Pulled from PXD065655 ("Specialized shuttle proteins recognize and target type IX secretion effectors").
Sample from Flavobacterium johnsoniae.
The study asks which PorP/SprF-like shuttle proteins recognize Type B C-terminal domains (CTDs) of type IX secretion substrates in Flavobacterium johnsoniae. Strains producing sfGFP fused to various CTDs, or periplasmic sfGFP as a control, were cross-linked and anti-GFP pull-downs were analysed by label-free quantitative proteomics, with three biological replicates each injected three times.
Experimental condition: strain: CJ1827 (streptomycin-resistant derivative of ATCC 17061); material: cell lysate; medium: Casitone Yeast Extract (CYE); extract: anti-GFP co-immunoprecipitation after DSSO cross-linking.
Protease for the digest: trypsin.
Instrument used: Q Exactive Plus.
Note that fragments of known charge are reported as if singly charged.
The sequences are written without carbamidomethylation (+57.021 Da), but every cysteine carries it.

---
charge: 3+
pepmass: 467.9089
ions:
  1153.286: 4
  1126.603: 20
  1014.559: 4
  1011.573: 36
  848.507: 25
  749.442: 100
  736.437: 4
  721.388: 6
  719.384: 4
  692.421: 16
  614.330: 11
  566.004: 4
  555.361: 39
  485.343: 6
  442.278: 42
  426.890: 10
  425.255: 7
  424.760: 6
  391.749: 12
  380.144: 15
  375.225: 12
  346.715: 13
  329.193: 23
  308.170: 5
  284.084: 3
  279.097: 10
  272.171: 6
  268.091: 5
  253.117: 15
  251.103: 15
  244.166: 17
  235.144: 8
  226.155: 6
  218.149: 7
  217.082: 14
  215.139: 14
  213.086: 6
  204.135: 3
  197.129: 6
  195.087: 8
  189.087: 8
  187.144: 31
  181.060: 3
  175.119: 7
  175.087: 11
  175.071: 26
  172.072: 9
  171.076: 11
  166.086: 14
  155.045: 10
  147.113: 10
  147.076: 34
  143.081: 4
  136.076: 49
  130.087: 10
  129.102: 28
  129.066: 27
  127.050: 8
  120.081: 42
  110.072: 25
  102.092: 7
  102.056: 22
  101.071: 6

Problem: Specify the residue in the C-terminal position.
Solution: It is arginine (R).

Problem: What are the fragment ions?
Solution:
mz,ion
175.119,y1 +R
272.171,y2 +P
329.193,y3 +G
442.278,y4 +L
555.361,y5 +L
692.421,y6 +H
346.715,y6++
749.442,y7 +G
375.225,y7++
848.507,y8 +V
424.760,y8++
1011.573,y9 +Y
1126.603,y10 +D
614.330,y11++ +T
175.071,b2 +SS
425.255,y4-NH3
147.076,a2
171.076,ST-H2O internal
189.087,ST internal
195.087,GH internal
217.082,TD internal
251.103,DY-CO internal
279.097,DY internal
308.170,GHL internal
380.144,TDY internal
110.072,imm. H
136.076,imm. Y

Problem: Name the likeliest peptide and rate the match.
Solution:
* SSTDYVGHLLGPR - almost certain, 99%

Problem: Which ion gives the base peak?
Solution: The signal at m/z 749.442 is annotated y7: the last 7 residues (GHLLGPR), charge 1+.